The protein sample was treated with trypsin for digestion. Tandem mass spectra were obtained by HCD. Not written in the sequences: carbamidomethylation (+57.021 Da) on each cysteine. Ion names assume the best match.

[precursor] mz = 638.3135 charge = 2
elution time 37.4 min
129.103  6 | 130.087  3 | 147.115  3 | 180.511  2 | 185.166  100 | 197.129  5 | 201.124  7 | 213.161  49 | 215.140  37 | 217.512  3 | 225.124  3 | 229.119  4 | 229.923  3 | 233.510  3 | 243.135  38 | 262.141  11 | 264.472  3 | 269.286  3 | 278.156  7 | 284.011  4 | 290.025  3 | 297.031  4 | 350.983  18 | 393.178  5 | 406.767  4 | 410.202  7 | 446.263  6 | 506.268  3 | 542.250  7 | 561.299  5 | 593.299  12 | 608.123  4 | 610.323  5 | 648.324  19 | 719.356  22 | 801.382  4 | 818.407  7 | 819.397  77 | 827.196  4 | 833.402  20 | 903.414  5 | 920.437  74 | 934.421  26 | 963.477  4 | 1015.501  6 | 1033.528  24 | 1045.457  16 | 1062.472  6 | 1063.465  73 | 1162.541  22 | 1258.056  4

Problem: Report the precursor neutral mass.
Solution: Taking the proton mass 1.00728 off the m/z and then multiplying by 2 gives 1274.612 Da.

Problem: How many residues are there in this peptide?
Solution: Its length is 11 residues.

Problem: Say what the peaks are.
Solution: 147.115 is y(1) +K | 278.156 is y(2) +M | 393.178 is y(3) +N[+0.9840] | 506.268 is y(4) +L | 593.299 is y(5) +S | 819.397 is y(7) +PE | 410.202 is y(7)²⁺ | 934.421 is y(8) +D | 1063.465 is y(9) +E | 1162.541 is y(10) +V | 213.161 is b(2) +IV | 129.103 is y(1)-H2O | 130.087 is y(1)-NH3 | 801.382 is y(7)-H2O | 1045.457 is y(9)-H2O | 185.166 is a(2) | 201.124 is internal-SL | 229.119 is internal-VE | 542.250 is internal-PESLN[+0.9840]

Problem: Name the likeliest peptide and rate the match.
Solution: IVEDPESLN[+0.9840]MK
ID confidence: 99%

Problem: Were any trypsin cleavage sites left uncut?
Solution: Missed sites: 0.